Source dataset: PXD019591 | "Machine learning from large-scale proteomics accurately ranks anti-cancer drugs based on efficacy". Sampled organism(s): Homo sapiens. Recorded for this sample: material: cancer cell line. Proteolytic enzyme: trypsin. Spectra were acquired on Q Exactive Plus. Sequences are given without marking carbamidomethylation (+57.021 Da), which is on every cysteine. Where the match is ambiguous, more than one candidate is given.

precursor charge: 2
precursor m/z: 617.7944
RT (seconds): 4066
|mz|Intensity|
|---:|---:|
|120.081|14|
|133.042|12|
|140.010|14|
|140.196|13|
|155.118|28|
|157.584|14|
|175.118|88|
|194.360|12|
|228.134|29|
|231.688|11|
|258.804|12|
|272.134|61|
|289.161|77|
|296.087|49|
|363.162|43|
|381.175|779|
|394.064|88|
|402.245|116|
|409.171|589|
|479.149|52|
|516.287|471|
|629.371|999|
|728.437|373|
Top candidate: (pyro)-QDS(ph)LVINLNR (0.99)
Calculated mass: 1233.5755 Da
Precursor mass error: -1.0 ppm
Backbone bonds with an ion: 7 of 9
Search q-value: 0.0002
From protein: FACT complex subunit SPT16 (SUPT16H, Q9Y5B9)
Protein positions: 648-657
Protein's organism: Homo sapiens
Observed mass: 1233.574 Da
Residues the ladder does not order: Q1-S3
Identified fragments:
ion	m/z
y1	175.118
y2	289.161
y3	402.245
y4	516.287
y5	629.371
y6	728.437
b3	394.064
y2-NH3	272.134
b3-H3PO4	296.087
b4-H3PO4	409.171
internal-IN	228.134